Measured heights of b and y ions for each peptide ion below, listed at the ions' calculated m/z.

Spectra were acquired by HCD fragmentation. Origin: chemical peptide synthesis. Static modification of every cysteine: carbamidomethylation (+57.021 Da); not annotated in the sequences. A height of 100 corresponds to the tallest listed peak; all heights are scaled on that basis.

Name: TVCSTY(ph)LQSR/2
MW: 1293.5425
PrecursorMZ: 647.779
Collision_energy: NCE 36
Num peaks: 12
175.119 27 y1
201.123 34 b2
262.151 23 y2
361.154 9 b3
390.210 22 y3
424.189 4 y6++
503.294 32 y4
547.720 4 y8++
746.323 39 y5
847.371 65 y6
934.403 100 y7
1094.434 59 y8

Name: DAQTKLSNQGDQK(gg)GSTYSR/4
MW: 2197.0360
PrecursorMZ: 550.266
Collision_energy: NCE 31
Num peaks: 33
175.119 5 y1
187.071 42 b2
262.151 14 y2
263.635 3 y4++
315.130 10 b3
416.178 7 b4
425.214 24 y3
429.719 5 b8++
456.730 13 y7++
493.749 2 b9++
520.760 11 y8++
526.262 28 y4
544.273 3 b5
578.273 10 y9++
594.962 7 y15+++
606.784 25 y10++
613.294 26 y5
628.645 30 y16+++
646.305 6 b17+++
657.357 6 b6
670.315 100 y6
670.813 6 y11++
671.331 52 y17+++
727.835 3 y12++
744.389 6 b7
771.351 9 y13++
827.893 11 y14++
858.432 4 b8
891.940 3 y15++
912.453 13 y7
1040.512 3 y8
1155.539 2 y9
1212.560 2 y10

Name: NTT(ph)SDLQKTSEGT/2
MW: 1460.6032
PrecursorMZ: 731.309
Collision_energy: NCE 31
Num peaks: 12
120.066 26 y1
177.087 32 y2
216.098 96 b2
397.112 27 b3
494.209 9 y5
599.171 30 b5
622.304 100 y6
750.363 48 y7
863.447 45 y8
978.474 42 y9
1065.506 73 y10
1069.456 10 b9

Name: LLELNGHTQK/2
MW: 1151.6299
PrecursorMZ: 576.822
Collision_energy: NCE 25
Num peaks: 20
147.113 10 y1
227.175 72 b2
275.171 5 y2
356.218 39 b3
376.219 12 y3
399.217 3 y7++
463.738 54 y8++
469.302 6 b4
513.278 6 y4
520.280 47 y9++
570.299 22 y5
583.345 3 b5
640.366 1 b6
684.342 44 y6
777.425 7 b7
797.426 49 y7
878.473 5 b8
926.469 100 y8
1006.532 7 b9
1039.553 8 y9

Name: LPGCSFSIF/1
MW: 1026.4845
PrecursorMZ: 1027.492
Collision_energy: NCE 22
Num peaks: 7
428.196 6 b4
515.228 7 b5
662.297 23 b6
749.329 34 b7
817.355 4 y7
862.413 100 b8
914.408 23 y8

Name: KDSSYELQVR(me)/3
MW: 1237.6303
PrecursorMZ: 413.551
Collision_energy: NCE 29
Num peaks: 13
189.135 39 y1
208.634 1 y3++
244.129 15 b2
265.176 5 y4++
288.203 45 y2
331.161 9 b3
416.262 100 y3
418.193 20 b4
529.346 74 y4
581.257 31 b5
658.388 18 y5
710.299 39 b6
823.383 5 b7

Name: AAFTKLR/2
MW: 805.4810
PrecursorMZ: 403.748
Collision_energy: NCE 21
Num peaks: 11
143.081 20 b2
175.119 6 y1
288.203 6 y2
290.150 6 b3
332.711 100 y5++
368.229 40 y6++
391.198 3 b4
416.298 14 y3
517.346 40 y4
664.414 49 y5
735.451 3 y6